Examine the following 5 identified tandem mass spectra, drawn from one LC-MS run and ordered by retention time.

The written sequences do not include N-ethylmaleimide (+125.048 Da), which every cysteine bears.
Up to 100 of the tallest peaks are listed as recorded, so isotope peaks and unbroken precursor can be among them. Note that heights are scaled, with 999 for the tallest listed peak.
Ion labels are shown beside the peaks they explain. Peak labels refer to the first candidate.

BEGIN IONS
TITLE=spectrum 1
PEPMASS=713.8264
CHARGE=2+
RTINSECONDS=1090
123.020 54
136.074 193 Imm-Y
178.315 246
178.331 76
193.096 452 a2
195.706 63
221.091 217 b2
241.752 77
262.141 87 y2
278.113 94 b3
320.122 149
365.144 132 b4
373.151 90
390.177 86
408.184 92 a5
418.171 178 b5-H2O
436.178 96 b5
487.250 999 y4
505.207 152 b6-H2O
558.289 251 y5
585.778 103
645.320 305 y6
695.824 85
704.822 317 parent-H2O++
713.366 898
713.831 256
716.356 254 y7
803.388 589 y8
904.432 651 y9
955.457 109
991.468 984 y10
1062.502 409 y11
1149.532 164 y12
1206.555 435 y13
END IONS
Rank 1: GYGSASTSASAPQDK [99%]
Chemical formula: C58H91N17O25; Precursor error: +0.7 ppm; Order taken from the database: G1-Y2, P12-Q13, D14-K15

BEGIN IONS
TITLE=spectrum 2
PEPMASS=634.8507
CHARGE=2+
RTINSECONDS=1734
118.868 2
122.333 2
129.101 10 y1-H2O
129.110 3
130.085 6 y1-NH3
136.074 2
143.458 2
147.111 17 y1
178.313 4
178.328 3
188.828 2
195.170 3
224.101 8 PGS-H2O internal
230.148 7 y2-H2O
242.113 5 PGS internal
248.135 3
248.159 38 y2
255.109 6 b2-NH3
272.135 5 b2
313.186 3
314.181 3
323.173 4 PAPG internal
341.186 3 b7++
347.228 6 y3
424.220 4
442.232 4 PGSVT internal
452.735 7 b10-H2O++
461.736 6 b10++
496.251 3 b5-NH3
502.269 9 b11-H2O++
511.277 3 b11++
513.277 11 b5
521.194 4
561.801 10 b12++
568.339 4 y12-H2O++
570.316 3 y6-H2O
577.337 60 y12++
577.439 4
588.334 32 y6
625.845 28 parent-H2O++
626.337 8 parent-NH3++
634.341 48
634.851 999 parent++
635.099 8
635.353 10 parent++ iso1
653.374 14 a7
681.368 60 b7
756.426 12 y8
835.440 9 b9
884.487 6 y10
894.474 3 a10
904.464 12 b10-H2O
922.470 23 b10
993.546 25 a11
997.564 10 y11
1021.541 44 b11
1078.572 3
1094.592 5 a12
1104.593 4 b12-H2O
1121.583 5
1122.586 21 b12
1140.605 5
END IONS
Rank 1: DRIGAPAPGSVTK [99%]
Chemical formula: C54H93N17O18; Precursor error: -1.3 ppm; Order taken from the database: G4-A5, P6-A7, P8-G9

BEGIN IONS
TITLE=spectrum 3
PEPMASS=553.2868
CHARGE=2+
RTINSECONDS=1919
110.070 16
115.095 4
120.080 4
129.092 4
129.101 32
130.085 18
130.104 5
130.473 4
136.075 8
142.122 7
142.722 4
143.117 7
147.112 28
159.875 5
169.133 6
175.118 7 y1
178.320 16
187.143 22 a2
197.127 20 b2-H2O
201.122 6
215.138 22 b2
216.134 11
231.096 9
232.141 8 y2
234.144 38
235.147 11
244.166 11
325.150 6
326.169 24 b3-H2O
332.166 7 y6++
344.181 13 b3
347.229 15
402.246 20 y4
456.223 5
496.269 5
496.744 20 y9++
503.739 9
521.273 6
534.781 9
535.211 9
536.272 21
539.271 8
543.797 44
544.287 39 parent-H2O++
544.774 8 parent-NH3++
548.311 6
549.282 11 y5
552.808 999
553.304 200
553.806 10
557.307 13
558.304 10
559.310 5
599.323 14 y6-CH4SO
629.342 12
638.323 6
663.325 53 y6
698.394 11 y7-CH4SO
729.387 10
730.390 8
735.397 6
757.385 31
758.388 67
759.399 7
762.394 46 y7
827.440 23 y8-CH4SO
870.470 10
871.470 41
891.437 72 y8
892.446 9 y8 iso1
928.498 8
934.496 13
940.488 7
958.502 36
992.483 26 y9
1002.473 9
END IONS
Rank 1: LTEVNM[+15.9949]GLGR [99%]
Chemical formula: C45H80N14O16S; Precursor error: -0.6 ppm; Order taken from the database: G7-L8

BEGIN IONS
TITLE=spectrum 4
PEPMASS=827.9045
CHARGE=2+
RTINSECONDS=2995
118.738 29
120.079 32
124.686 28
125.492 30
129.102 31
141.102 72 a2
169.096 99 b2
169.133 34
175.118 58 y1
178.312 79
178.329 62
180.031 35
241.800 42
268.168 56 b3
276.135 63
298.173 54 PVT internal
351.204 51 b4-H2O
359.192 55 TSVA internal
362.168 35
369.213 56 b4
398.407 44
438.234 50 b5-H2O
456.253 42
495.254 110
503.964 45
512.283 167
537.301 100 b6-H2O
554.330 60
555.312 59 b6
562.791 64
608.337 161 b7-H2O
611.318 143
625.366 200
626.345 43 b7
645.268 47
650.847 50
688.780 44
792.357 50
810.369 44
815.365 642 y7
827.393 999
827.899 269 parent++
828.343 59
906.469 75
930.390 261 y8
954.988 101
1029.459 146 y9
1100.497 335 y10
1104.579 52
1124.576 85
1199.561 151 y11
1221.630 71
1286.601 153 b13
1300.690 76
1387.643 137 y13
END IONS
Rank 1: APVTSVAVDPSMMGHR [99%]
Chemical formula: C69H115N21O22S2; Precursor error: -1.4 ppm; Order taken from the database: A1-P2, P10-M13, G14-H15

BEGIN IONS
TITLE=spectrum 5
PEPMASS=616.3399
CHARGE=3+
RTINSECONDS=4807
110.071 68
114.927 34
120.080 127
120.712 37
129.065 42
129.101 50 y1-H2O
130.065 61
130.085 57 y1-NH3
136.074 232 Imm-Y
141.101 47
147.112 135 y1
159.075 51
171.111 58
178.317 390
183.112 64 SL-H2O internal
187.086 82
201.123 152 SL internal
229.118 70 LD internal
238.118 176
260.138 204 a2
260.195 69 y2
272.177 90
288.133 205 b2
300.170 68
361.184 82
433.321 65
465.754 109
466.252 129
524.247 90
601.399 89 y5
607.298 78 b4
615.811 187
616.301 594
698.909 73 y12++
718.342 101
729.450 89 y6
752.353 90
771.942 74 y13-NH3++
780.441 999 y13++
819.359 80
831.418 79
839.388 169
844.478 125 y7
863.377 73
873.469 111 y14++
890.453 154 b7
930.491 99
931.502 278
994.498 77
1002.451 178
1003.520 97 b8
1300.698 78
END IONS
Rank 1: TWYRPVSLDQLVELK [99%]
Chemical formula: C86H135N21O24; Precursor error: -0.5 ppm; Order taken from the database: P5-S7, L11-E13

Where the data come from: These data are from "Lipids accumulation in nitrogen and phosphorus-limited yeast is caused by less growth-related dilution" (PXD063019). Species in the dataset: Yarrowia lipolytica and Rhodotorula toruloides. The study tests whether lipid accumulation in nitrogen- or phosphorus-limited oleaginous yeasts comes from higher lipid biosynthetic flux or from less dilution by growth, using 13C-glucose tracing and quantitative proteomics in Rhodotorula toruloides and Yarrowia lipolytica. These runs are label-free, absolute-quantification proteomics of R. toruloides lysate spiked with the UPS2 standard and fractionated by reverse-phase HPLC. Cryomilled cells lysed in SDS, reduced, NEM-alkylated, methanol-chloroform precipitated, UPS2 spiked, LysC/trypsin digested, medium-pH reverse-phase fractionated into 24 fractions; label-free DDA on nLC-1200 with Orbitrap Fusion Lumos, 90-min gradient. The digestion used trypsin. Peptides were fragmented with HCD.